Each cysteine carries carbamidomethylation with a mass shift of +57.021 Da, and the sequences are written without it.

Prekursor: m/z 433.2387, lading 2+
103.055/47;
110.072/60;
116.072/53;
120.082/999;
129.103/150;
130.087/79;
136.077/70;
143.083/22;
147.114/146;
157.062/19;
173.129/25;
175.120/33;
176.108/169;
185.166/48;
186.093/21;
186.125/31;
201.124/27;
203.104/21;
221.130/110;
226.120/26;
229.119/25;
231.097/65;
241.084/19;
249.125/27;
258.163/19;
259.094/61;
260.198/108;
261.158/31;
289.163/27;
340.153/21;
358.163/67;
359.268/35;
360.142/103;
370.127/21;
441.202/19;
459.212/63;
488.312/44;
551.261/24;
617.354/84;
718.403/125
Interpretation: FTEEVIK, confident
Cleavages seen: 6 of 6
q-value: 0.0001
Protein: Isocitrate dehydrogenase [NAD] subunit 2, mitochondrial (IDH2, A0A1D8PGS5)
Position in protein: 361-367
Organism: Candida albicans
Fragment annotation: 120.082 immonium F; 129.103 y1-H2O; 147.114 y1; 718.403 y6; 221.130 a2; 260.198 y2; 360.142 int. TEE; 617.354 y5; 130.087 y1-NH3; 358.163 int. EEV; 231.097 int. TE; 459.212 int. TEEV; 259.094 int. EE; 488.312 y4; 359.268 y3; 249.125 b2; 201.124 int. EV-CO; 229.119 int. EV; 203.104 int. TE-CO; 340.153 int. EEV-H2O; 241.084 int. EE-H2O

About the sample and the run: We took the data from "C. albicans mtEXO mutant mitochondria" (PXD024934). Biological source: Candida albicans. The digest was prepared with trypsin. Instrument: LTQ Orbitrap Elite; fragmentation: HCD.